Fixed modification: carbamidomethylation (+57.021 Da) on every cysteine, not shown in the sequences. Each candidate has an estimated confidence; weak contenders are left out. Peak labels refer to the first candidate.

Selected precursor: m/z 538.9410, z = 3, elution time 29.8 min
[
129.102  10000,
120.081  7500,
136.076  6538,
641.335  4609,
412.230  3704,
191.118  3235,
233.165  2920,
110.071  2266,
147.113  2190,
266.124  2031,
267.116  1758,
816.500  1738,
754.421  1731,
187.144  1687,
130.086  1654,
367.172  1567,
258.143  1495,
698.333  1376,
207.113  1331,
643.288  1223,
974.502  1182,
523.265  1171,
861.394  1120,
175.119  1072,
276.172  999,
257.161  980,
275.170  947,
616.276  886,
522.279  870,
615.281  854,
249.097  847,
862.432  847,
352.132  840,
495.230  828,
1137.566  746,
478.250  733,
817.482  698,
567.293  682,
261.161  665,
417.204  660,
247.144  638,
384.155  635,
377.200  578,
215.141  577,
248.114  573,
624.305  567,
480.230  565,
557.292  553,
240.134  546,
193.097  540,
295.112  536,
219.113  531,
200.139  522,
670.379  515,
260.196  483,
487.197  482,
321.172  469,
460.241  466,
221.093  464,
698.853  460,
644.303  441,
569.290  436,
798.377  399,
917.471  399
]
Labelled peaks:
147.113	y(1) +K
275.170	y(2) +Q
412.230	y(3) +H
641.335	y(5) +TQ
321.172	y(5)^2
754.421	y(6) +L
917.471	y(7) +Y
974.502	y(8) +G
1137.566	y(9) +Y
569.290	y(9)^2
698.853	y(11)^2 +KM
219.113	b(2) +AF
478.250	b(4) +KM
698.333	b(6) +YG
861.394	b(7) +Y
129.102	y(1)-18
130.086	y(1)-17
257.161	y(2)-18
258.143	y(2)-17
522.279	y(4)-18
523.265	y(4)-17
624.305	y(5)-17
460.241	b(4)-18
191.118	a(2)
187.144	internal LT-28
193.097	internal YG-28
215.141	internal LT
221.093	internal YG
266.124	internal QH
267.116	internal MY-28
276.172	internal FK
295.112	internal MY
352.132	internal MYG
367.172	internal TQH
384.155	internal YGY
480.230	internal KMYG
495.230	internal TQHQ
110.071	imm H
120.081	imm F
136.076	imm Y
Peptide matches:
- AFKMYGYLTQHQK (very high)
Calculated mass: 1613.8024 Da
Error: -0.8 ppm
Matched intensity: 78%
Bonds covered: 9 of 12
Stretches of unproven order: A1-F2, K3-M4, T9-Q10

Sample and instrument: Recorded for this sample: run type: standard. Ion dissociation was performed by HCD. No biological sample was used; the peptides were synthesised.